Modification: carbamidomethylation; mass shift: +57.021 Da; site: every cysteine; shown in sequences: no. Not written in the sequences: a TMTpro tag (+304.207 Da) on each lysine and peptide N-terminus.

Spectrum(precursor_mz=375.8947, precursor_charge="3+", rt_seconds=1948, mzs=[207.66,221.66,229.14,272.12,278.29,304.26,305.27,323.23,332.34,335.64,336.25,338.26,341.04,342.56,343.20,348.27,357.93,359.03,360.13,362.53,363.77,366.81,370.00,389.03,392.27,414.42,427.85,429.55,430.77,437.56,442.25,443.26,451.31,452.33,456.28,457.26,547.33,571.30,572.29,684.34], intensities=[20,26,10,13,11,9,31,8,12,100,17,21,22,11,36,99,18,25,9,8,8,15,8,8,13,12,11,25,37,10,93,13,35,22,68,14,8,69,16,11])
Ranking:
- HLDIAPR | firm
Elemental formula: C44[13C]7H85N13[15N]2O13
Precursor error: -0.4 ppm
Intensity explained: 51%
Bond coverage: 5 of 6
Observed mass: 1124.662 Da
Cleavage: one end was not made by the enzyme
Marked peaks: 335.64 [b3++] | 442.25 [b1] | 571.30 [y5] | 456.28 [y4] | 343.20 [y3] | 221.66 [b1++] | 572.29 [y5 M+1] | 457.26 [y4 M+1] | 392.27 [b4++] | 443.26 [b1 M+1] | 272.12 [y2] | 278.29 [b2++] | 427.85 [b5++] | 684.34 [y6] | 229.14 [y4++] | 370.00 [precursor-H2O+++]

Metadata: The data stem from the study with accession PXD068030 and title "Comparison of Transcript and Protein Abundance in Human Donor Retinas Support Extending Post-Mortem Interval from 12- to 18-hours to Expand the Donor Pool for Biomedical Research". The sample comes from Homo sapiens. Sample conditions: material: retina (macular punch inferior to fovea); mixed in multiplex: post-mortem interval 12 h and 18 h, 7 donors; fraction: high pH fraction 23% acetonitrile. Digested with trypsin. Instrument: Orbitrap Eclipse (fragmentation by CID). Fragment tolerance: 0.5 m/z.